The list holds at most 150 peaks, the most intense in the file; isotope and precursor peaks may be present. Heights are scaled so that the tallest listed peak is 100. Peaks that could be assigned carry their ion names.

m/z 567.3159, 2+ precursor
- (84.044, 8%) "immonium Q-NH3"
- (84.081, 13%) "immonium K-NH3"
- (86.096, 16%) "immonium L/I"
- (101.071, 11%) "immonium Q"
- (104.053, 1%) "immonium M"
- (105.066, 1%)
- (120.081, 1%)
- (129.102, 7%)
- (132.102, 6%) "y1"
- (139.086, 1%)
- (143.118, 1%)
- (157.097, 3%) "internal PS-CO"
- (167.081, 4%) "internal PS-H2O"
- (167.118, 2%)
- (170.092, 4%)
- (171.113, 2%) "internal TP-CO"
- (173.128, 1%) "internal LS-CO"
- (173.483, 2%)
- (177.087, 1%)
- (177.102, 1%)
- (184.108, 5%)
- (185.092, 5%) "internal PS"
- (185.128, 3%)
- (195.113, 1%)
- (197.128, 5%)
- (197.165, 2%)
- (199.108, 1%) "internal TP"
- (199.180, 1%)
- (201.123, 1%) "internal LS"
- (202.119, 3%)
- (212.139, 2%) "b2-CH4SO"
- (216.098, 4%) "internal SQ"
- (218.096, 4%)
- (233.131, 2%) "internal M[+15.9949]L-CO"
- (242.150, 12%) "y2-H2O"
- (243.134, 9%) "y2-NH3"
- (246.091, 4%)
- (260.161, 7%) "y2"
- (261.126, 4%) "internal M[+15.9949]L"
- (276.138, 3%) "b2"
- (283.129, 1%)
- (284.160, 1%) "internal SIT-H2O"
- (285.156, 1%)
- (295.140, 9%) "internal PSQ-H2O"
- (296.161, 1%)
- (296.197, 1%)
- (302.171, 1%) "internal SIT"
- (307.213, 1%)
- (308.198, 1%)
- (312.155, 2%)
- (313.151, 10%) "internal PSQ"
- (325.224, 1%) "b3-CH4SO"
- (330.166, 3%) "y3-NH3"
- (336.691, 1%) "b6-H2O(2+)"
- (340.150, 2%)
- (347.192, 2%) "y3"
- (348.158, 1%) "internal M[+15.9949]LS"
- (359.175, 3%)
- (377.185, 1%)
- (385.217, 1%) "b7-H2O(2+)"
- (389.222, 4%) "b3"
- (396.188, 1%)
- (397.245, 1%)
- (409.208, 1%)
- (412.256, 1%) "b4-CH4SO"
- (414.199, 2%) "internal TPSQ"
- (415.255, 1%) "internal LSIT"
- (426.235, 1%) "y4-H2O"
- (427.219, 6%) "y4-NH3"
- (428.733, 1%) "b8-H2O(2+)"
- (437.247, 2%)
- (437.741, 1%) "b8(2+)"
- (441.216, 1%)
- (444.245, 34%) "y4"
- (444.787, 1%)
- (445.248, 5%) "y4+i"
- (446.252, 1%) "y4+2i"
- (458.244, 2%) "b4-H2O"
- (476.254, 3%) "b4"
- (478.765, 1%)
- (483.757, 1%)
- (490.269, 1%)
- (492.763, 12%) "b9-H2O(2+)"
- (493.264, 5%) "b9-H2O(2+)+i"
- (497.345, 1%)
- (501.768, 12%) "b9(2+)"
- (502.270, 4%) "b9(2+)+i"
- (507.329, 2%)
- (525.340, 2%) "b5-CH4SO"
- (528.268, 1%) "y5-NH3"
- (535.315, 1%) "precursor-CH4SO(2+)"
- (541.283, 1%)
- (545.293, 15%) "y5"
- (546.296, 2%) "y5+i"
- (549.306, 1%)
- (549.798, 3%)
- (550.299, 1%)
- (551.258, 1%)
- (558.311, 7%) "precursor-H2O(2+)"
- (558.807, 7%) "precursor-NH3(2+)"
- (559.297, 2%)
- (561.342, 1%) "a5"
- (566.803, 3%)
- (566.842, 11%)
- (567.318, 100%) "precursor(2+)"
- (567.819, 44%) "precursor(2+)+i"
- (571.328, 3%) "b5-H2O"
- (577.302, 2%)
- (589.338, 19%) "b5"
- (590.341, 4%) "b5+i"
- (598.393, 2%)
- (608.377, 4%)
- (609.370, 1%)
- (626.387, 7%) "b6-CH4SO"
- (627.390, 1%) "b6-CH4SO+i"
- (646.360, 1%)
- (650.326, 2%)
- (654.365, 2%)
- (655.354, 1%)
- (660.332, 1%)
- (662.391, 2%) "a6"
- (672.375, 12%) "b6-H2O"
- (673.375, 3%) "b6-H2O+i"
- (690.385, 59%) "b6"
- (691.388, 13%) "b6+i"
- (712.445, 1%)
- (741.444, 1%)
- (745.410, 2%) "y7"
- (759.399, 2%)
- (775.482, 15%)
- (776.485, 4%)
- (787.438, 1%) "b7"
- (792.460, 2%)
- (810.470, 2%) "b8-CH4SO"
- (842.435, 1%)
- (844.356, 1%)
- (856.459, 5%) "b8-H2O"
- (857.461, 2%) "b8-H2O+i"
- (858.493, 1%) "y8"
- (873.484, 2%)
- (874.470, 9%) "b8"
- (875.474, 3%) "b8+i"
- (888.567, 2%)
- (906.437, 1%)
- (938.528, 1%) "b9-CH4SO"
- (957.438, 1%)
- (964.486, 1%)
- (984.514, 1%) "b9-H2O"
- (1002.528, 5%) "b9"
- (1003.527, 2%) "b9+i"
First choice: KM[+15.9949]LSITPSQL
P(correct): 99%
Modifications: oxidation on M2
Molecular formula: C49H88N12O16S
Theoretical neutral mass: 1132.6162 Da
Precursor mass error: +0.9 ppm
Matched intensity: 80%
Cleavages seen: 8 of 9
Protein: Protein NYNRIN (NYNRIN, Q9P2P1)
Residues whose order the peaks leave open: K1-M2

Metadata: The sample was taken from Homo sapiens. Conditions of this sample: run type: fraction series; strain: SK-N-MC expressing HLA-A*02:01; material: cells; health: Ewing sarcoma; treatment: interferon gamma; dose: 100 IU/mL; time: 24 h; extract: HLA class I peptides (bb7.2 immunoprecipitation); fraction: 2. No protease digestion was performed before the peptides were measured. Acquisition: HCD on Orbitrap Fusion.